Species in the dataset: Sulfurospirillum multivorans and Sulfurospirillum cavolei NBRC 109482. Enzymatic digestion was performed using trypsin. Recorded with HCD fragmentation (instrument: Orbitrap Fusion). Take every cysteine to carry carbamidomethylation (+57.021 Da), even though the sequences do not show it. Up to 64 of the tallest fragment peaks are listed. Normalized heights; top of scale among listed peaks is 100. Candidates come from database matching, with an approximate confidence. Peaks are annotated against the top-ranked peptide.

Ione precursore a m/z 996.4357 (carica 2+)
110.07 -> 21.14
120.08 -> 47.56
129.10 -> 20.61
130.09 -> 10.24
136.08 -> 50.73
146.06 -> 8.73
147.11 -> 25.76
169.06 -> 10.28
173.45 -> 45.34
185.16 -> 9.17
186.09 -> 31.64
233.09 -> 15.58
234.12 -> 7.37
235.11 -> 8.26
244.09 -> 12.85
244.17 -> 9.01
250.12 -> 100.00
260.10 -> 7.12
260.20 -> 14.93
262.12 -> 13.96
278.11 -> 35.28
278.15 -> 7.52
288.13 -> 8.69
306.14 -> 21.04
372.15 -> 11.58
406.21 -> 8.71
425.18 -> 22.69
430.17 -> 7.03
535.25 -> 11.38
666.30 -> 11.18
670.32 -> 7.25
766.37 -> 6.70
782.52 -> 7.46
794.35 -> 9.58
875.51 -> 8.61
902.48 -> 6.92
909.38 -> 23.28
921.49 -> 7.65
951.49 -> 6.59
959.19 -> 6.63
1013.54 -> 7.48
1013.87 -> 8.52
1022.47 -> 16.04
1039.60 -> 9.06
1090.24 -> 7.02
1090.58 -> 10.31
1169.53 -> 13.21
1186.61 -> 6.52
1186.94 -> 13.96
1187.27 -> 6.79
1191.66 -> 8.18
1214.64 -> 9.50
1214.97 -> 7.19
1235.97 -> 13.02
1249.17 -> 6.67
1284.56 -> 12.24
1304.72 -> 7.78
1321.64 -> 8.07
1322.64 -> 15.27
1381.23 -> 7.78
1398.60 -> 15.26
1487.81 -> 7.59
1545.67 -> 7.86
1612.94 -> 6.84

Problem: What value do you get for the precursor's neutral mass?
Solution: (m/z − 1.00728) × 2 = 1990.857 Da.

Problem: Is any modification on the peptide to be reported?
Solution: The answer is no.

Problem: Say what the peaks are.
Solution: 147.11 [y1], 278.15 [y2], 406.21 [y3], 535.25 [y4], 666.30 [y5], 794.35 [y6], 909.38 [y7], 1022.47 [y8], 1169.53 [y9], 1284.56 [y10], 1398.60 [y11], 1545.67 [y12], 186.09 [b2], 129.10 [y1-18], 130.09 [y1-17], 169.06 [b2-17], 430.17 [b4-17], 120.08 [immonium F]

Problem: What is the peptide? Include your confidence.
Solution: {"GQFNFNDFLDQMEQMK": 0.99}

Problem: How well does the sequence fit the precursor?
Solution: From the calculated m/z, 996.4349, an error of +0.8 ppm follows.

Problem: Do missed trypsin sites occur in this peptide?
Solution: None.